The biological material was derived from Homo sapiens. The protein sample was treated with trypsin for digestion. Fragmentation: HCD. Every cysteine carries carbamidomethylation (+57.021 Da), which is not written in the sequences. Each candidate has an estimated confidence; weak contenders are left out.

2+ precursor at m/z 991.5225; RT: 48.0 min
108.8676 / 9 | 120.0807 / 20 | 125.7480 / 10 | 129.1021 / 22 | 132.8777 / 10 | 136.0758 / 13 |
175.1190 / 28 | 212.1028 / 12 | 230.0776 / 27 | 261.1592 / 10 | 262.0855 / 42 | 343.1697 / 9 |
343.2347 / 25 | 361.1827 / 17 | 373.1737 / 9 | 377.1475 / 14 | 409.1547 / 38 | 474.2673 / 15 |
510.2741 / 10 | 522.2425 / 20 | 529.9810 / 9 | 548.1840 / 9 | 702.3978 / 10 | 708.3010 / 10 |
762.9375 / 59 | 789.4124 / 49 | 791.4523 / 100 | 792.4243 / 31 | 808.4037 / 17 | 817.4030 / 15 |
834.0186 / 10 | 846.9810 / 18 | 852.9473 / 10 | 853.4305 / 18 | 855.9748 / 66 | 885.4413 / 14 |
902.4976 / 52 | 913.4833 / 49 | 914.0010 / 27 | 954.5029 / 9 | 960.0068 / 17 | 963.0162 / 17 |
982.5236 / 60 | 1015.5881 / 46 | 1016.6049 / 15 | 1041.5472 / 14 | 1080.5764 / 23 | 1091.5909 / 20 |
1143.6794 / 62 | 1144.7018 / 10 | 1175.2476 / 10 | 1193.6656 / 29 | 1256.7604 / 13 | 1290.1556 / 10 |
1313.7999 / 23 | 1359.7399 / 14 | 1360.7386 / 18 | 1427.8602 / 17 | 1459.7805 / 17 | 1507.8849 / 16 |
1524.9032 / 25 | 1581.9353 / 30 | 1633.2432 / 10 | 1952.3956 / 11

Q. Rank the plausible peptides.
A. GVDEGPNGLKLISEVIGER
Certainty: highly likely, 90%
Also possible: n/a

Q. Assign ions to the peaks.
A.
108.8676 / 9 ? | 120.0807 / 20 ? | 125.7480 / 10 ? | 129.1021 / 22 a2 | 132.8777 / 10 ? | 136.0758 / 13 ? |
175.1190 / 28 y1 | 212.1028 / 12 PN internal | 230.0776 / 27 ? | 261.1592 / 10 ? | 262.0855 / 42 ? | 343.1697 / 9 y3-H2O |
343.2347 / 25 ? | 361.1827 / 17 y3 | 373.1737 / 9 ? | 377.1475 / 14 ? | 409.1547 / 38 ? | 474.2673 / 15 y4 |
510.2741 / 10 ? | 522.2425 / 20 ? | 529.9810 / 9 ? | 548.1840 / 9 ? | 702.3978 / 10 ? | 708.3010 / 10 b8-H2O |
762.9375 / 59 y14 2+ | 789.4124 / 49 y7 | 791.4523 / 100 y15 2+ | 792.4243 / 31 ? | 808.4037 / 17 ? | 817.4030 / 15 ? |
834.0186 / 10 ? | 846.9810 / 18 y16-H2O 2+ | 852.9473 / 10 ? | 853.4305 / 18 ? | 855.9748 / 66 y16 2+ | 885.4413 / 14 ? |
902.4976 / 52 y8 | 913.4833 / 49 y17 2+ | 914.0010 / 27 ? | 954.5029 / 9 y18-NH3 2+ | 960.0068 / 17 ? | 963.0162 / 17 y18 2+ |
982.5236 / 60 p-H2O 2+ | 1015.5881 / 46 y9 | 1016.6049 / 15 ? | 1041.5472 / 14 ? | 1080.5764 / 23 b11 | 1091.5909 / 20 ? |
1143.6794 / 62 y10 | 1144.7018 / 10 ? | 1175.2476 / 10 ? | 1193.6656 / 29 b12 | 1256.7604 / 13 y11 | 1290.1556 / 10 ? |
1313.7999 / 23 y12 | 1359.7399 / 14 ? | 1360.7386 / 18 ? | 1427.8602 / 17 ? | 1459.7805 / 17 ? | 1507.8849 / 16 ? |
1524.9032 / 25 y14 | 1581.9353 / 30 ? | 1633.2432 / 10 ? | 1952.3956 / 11 ?

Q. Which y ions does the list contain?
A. y1, y3, y4, y7, y8, y9, y10, y11, y12, y14, y15, y16, y17 and y18.